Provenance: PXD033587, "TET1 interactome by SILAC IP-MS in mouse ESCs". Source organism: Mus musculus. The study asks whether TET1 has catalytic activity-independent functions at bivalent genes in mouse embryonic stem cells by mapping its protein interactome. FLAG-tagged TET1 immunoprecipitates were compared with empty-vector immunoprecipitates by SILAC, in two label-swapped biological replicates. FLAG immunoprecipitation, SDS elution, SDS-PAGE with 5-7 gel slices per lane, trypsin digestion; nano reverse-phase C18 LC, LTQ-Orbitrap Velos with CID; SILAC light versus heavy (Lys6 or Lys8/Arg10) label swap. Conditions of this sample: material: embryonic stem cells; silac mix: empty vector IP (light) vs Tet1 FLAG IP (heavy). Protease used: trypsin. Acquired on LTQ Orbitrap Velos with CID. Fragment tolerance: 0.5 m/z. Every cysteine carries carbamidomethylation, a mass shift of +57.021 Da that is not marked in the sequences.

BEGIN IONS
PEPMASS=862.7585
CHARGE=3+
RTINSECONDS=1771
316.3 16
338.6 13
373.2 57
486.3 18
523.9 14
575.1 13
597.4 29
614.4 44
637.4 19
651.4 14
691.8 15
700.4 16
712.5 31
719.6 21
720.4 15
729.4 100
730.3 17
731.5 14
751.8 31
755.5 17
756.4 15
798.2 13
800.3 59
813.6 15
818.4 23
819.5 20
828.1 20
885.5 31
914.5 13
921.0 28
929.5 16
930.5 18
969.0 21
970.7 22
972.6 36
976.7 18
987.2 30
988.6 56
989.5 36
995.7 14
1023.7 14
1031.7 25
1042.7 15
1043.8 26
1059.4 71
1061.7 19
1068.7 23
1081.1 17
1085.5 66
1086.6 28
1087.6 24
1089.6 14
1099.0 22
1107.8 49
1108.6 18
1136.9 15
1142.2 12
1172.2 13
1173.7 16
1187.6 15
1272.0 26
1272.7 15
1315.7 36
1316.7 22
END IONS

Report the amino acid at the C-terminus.
Arginine [R].

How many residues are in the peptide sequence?
The peptide is 22 residues long.

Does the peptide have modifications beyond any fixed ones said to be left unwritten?
Reportable modification: yes; a heavy SILAC label on R22.

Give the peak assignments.
316.3 = y2 | 373.2 = y3 | 486.3 = y4 | 597.4 = y5-NH3 | 614.4 = y5 | 700.4 = y11^2+ | 729.4 = y6 | 730.3 = y6 isotope | 751.8 = b13^2+ | 818.4 = b7 | 929.5 = b16^2+ | 970.7 = y8 | 987.2 = b17^2+ | 988.6 = b9 | 989.5 = b9 isotope | 1059.4 = b10 | 1085.5 = y9 | 1086.6 = y9 isotope | 1107.8 = b19^2+ | 1187.6 = b11 | 1315.7 = b12 | 1316.7 = b12 isotope

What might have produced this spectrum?
YTEHSTVGLAQQWDQLDQLGMR(+10.01)
Confidence: secure

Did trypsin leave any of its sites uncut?
No site was missed.

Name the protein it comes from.
Spectrin alpha chain, non-erythrocytic 1 (Sptan1, P16546), residues 2282 to 2303.

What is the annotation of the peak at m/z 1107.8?
m/z 1107.8 is assigned as b19^2+, that is, the first 19 residues (YTEHSTVGLAQQWDQLDQL), charge 2+.

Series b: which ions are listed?
b7, b9, b10, b11, b12, b13, b16, b17 and b19.